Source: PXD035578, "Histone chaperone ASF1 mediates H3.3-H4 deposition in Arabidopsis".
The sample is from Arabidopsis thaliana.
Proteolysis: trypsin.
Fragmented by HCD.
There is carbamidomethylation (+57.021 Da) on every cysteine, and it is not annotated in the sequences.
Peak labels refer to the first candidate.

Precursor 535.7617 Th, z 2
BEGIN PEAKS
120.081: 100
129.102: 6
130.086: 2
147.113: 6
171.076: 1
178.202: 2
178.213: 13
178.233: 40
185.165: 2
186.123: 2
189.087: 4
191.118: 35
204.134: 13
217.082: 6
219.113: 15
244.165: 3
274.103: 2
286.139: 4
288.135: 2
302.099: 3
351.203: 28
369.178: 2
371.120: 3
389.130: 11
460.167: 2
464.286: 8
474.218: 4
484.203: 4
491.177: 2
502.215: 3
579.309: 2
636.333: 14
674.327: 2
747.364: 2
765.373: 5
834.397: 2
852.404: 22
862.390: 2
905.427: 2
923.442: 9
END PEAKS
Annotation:
- 147.11: y1
- 204.13: y2
- 351.20: y3
- 464.29: y4
- 579.31: y5
- 636.33: y6
- 765.37: y7
- 852.40: y8
- 923.44: y9
- 219.11: b2
- 129.10: y1-H2O
- 130.09: y1-NH3
- 186.12: y2-H2O
- 747.36: y7-H2O
- 834.40: y8-H2O
- 905.43: y9-H2O
- 288.14: b3-H2O
- 191.12: a2
- 189.09: int SE-CO
- 217.08: int SE
- 274.10: int SEG
- 286.14: int GDI
- 302.10: int EGD
- 389.13: int SEGD
- 120.08: immonium F
Assignment: FASEGDIFGK, 99%
Modifications: none
Molecular formula: C49H71N11O16
Calculated mass: 1069.5080 Da
Error: +0.8 ppm
Intensity explained: 78%
Cleavages seen: 9 of 9
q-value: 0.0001